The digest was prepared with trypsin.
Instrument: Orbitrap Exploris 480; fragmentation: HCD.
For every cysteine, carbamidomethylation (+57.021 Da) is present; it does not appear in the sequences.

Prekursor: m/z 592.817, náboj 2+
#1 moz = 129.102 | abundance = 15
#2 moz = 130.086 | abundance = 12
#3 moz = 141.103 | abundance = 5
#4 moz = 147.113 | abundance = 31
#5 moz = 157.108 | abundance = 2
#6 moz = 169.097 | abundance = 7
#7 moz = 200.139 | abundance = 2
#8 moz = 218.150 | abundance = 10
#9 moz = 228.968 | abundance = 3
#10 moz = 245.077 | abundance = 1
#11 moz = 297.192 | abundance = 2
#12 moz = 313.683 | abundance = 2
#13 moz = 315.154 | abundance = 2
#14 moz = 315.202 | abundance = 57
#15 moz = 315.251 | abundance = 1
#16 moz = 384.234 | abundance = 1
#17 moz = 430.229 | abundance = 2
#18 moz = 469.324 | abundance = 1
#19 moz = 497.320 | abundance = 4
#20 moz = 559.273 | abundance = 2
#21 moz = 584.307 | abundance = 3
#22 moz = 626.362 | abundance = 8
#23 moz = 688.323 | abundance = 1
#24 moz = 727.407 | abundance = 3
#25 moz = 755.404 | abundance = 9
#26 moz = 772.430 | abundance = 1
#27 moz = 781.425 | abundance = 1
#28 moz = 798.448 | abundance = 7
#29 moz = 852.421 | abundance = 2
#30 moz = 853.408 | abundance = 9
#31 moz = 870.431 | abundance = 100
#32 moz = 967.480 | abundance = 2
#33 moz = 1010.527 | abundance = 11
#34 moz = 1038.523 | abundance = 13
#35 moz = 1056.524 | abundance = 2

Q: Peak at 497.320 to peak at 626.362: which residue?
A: It works out to 129.042, which fits glutamate (E) (residue mass 129.043).

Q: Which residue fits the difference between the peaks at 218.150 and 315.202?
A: The difference is 97.052, which corresponds to proline (P), residue mass 97.053.

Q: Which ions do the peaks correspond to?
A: 147.113 = y1 +K; 218.150 = y2 +A; 315.202 = y3 +P; 430.229 = y4 +D; 559.273 = y5 +E; 384.234 = b3 +RIN; 497.320 = b4 +I; 626.362 = b5 +E; 313.683 = b5++; 755.404 = b6 +E; 870.431 = b7 +D; 967.480 = b8 +P; 1038.523 = b9 +A; 129.102 = y1-H2O; 130.086 = y1-NH3; 200.139 = y2-H2O; 297.192 = y3-H2O; 852.421 = b7-H2O; 853.408 = b7-NH3; 469.324 = a4; 727.407 = a6; 1010.527 = a9; 584.307 = prec-NH3++; 141.103 = int. PA-CO; 169.097 = int. PA; 245.077 = int. ED

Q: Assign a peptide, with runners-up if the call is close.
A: RINIEEDPAK
Estimated probability: 99%
Could also be: none

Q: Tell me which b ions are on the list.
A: b3, b4, b5, b6, b7, b8 and b9.

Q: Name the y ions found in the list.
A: y1, y2, y3, y4 and y5.